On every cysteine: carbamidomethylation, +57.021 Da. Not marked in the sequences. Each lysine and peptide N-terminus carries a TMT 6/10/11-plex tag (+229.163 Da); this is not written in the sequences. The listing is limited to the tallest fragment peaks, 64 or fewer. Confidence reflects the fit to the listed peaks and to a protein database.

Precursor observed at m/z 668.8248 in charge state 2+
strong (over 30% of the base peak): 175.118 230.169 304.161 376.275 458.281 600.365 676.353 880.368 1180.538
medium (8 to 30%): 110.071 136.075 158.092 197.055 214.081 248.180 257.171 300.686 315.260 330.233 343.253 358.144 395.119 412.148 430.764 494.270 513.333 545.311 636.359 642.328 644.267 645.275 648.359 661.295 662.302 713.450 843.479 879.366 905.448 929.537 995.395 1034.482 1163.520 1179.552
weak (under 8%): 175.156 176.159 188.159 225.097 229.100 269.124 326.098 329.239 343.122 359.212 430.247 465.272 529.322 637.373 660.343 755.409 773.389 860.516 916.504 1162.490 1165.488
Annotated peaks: {"175.118": "y1", "304.161": "y2", "661.295": "y5", "879.366": "y7", "343.253": "b1", "458.281": "b2", "545.311": "b3", "676.353": "b4", "158.092": "y1-NH3", "644.267": "y5-NH3", "315.260": "a1", "648.359": "a4", "358.144": "int PME", "230.169": "whole tag"}
Possible sequences:
* LDSMPMEER: 98%
Monoisotopic mass: 1335.6366 Da | Backbone bonds with an ion: 6 of 8 | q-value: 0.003 | Species: Mus musculus | Stretches of unproven order: P5-E7

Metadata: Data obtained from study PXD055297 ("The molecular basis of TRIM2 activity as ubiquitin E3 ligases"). Species listed for the study: Homo sapiens and Mus musculus. Sample conditions: method: TMT isobaric labelling, high pH reversed-phase fractionation, nanoLC-MS/MS DDA; fraction: fraction 7. Proteins were cut into peptides with trypsin. Fragmentation: HCD.